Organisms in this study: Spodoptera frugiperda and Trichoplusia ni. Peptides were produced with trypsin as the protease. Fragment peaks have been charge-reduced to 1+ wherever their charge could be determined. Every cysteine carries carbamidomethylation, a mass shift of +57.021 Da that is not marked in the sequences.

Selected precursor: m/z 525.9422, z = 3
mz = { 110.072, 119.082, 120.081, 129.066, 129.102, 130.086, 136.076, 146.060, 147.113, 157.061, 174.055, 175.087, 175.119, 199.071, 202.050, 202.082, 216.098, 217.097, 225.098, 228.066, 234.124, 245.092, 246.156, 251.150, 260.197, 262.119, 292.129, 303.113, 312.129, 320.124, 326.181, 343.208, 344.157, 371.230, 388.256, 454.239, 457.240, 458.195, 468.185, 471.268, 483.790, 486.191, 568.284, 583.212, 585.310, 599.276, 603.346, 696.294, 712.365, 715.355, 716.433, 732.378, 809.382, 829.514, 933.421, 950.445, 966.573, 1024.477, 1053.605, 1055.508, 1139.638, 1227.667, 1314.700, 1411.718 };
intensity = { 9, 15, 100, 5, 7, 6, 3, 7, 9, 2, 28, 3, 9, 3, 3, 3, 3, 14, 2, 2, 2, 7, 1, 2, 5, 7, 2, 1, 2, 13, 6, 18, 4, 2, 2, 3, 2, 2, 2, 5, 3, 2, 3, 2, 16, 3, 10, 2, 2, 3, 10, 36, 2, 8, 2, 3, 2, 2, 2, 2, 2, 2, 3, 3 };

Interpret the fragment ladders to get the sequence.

The neutral mass calculated from the precursor m/z 525.9422 and charge 3+ is 1574.805 Da.

Reading from the C-terminal end, the y series starts at water plus a proton (19.018):
y1 147.113: +128.095 = K
y2 260.197: +113.084 = L/I
y3 388.256: +128.059 = Q
y5 603.346: +215.090 = a gap, perhaps N + T, or Q + S
y6 716.433: +113.087 = L/I
y7 829.514: +113.081 = L/I
y8 966.573: +137.059 = H
y9 1053.605: +87.032 = S
y11 1227.667: +174.062 = a gap consistent with S + S
y12 1314.700: +87.033 = S
The whole peptide (MH+) lies 261.11 above the last y ion, matching a gap, perhaps F + N

Sequence with mass gaps: {261.11}S{174.062}SHLL{215.090}QLK. I and L are not distinguished.

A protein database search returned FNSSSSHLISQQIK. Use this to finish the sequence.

The gap of 261.11 is FN, calculated 261.111.
The gap of 174.062 is SS, calculated 174.064.
The gap of 215.090 is SQ, calculated 215.091.
The whole peptide comes to 1574.805 Da, against 1574.805 measured.

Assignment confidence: 99%
Fragment matches: 110.072 (imm. H); 120.081 (imm. F); 129.102 (y1-H2O); 130.086 (y1-NH3); 147.113 (y1); 202.082 (int(NS)); 216.098 (int(SQ)); 225.098 (int(SH)); 234.124 (a2); 245.092 (b2-NH3); 251.150 (int(HL)); 260.197 (y2); 262.119 (b2); 312.129 (int(SSH)); 344.157 (int(SQQ)); 371.230 (y3-NH3); 388.256 (y3); 457.240 (int(ISQQ)); 483.790 (y8++); 603.346 (y5); 715.355 (b13++); 716.433 (y6); 829.514 (y7); 966.573 (y8); 1053.605 (y9); 1227.667 (y11); 1314.700 (y12)